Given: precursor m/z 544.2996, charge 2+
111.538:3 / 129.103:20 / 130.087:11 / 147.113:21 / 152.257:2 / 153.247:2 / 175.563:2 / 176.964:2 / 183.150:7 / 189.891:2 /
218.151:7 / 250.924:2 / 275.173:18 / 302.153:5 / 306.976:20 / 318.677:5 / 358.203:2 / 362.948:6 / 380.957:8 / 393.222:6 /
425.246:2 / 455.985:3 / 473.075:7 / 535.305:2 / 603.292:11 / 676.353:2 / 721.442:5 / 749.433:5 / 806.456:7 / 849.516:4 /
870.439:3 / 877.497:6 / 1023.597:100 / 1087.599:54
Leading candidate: LREGM[+15.9949]PIGAK, fairly confident
Mods: oxidation on M5; Precursor error: -0.8 ppm; Intensity explained: 47%; Backbone bonds with an ion: 4 of 9; Observed mass: 1086.585 Da
Ion assignments:
* 147.11 = y1
* 218.15 = y2
* 275.17 = y3
* 603.29 = b5
* 302.15 = b5^2
* 870.44 = b8
* 129.10 = y1-H2O
* 130.09 = y1-NH3
* 749.43 = b7-CH4SO
* 806.46 = b8-CH4SO
* 877.50 = b9-CH4SO
* 535.31 = precursor-H2O^2
* 1087.60 = precursor

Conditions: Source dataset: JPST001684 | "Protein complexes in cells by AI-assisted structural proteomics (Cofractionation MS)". The sample under study is from Bacillus subtilis subsp. subtilis str. 168. Sample details: strain: 168. The sample was digested using trypsin. Instrument: Q Exactive.